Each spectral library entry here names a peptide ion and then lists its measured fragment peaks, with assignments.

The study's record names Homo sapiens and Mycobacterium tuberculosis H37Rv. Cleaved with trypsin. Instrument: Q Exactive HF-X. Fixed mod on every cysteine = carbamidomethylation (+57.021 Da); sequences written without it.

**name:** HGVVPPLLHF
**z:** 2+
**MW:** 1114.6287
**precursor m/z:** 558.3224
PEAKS
* 101.071 , 83
* 104.124 , 83
* 107.629 , 78
* 110.071 , 999 [immonium H]
* 111.029 , 68
* 113.753 , 77
* 117.250 , 68
* 120.081 , 171 [immonium F]
* 129.102 , 75
* 129.426 , 75
* 136.076 , 186
* 171.469 , 68
* 183.149 , 73
* 187.144 , 100
* 195.087 , 239 [b2+]
* 215.984 , 87
* 216.157 , 79
* 227.175 , 75 [LL internal]
* 276.145 , 113 [b3-H2O+]
* 294.156 , 111 [b3+]
* 303.144 , 368 [y2+]
* 353.158 , 72
* 365.230 , 72 [a4+]
* 393.224 , 155 [b4+]
* 421.280 , 107 [PPLL internal]
* 429.542 , 72
* 436.767 , 83
* 622.425 , 92
* 662.877 , 76
* 700.410 , 77 [b7+]
* 723.417 , 236 [y6+]
* 813.496 , 166 [b8+]
Match probability: 99%

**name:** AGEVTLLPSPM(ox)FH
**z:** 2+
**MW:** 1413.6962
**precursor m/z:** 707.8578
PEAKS
* 100.765 , 166
* 102.055 , 264 [immonium E]
* 105.800 , 165
* 116.257 , 164
* 120.081 , 716 [immonium F]
* 129.066 , 234 [b2+]
* 129.102 , 269
* 136.075 , 639
* 140.503 , 174
* 156.077 , 173 [y1+]
* 175.119 , 253
* 187.520 , 222
* 199.180 , 379
* 201.123 , 242
* 204.192 , 162
* 215.139 , 232
* 231.525 , 171
* 258.108 , 408 [b3+]
* 341.144 , 208
* 352.132 , 191
* 357.176 , 204 [b4+]
* 389.444 , 159
* 454.229 , 270
* 458.225 , 185 [b5+]
* 483.234 , 400 [y4-CH4SO+]
* 535.215 , 175
* 547.233 , 571 [y4+]
* 667.319 , 480 [y6-CH4SO+]
* 731.314 , 999 [y6+]
* 763.321 , 276
* 844.398 , 291 [y7+]
* 914.507 , 230
* 977.393 , 269
* 1148.117 , 251
Match probability: 98%